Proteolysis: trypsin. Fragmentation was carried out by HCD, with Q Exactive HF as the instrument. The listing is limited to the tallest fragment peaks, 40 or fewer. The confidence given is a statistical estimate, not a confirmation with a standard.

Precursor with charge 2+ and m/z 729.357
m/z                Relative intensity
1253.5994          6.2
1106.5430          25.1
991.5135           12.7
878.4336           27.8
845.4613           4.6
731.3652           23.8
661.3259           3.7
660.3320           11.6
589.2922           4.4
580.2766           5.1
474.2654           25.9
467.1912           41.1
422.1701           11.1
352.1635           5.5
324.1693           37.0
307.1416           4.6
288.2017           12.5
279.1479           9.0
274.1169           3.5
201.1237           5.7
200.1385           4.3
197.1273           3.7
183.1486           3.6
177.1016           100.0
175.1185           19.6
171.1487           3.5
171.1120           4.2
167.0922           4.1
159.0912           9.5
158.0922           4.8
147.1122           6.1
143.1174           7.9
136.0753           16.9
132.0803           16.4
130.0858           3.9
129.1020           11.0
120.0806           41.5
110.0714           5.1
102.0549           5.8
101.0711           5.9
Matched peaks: 175.1185 (y1 +R), 288.2017 (y2 +L), 474.2654 (y4 +GE), 589.2922 (y5 +D), 660.3320 (y6 +A), 731.3652 (y7 +A), 878.4336 (y8 +F), 991.5135 (y9 +L), 1106.5430 (y10 +D), 352.1635 (b2 +[Carbamidomethyl]-FF), 467.1912 (b3 +D), 580.2766 (b4 +L), 158.0922 (y1-NH3), 177.1016 (a1), 324.1693 (a2), 102.0549 (immonium E), 120.0806 (immonium F)
Suggested sequence: [Carbamidomethyl]-FFDLFAADGELR (prob. 75%); else anything else (prob. 25%)